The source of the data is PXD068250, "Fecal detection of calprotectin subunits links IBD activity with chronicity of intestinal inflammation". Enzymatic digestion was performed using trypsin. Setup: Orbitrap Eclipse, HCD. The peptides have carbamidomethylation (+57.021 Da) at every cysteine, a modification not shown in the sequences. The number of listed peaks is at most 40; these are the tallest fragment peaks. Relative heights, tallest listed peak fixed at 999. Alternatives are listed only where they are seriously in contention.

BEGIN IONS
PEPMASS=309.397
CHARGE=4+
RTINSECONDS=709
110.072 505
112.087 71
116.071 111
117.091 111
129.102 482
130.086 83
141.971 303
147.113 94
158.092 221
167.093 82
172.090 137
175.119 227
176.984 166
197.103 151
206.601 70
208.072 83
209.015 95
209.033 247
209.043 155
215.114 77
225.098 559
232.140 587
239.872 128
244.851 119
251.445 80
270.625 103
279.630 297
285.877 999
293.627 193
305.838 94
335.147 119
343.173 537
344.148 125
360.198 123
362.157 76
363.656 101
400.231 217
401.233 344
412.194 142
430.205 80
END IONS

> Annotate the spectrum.
m/z 175.119: y1
m/z 232.140: y2
m/z 360.198: y3
m/z 225.098: b2
m/z 362.157: b3
m/z 293.627: b5++
m/z 344.148: b6++
m/z 335.147: b9+++
m/z 158.092: y1-NH3
m/z 215.114: y2-NH3
m/z 343.173: y3-NH3
m/z 172.090: y3-NH3++
m/z 430.205: y4-NH3
m/z 197.103: a2
m/z 412.194: precursor+++
m/z 110.072: imm H
m/z 112.087: imm R-NH3

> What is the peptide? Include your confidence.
{"SHHSHTTSQGR": "near certain"}

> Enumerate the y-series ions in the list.
y1, y2 and y3.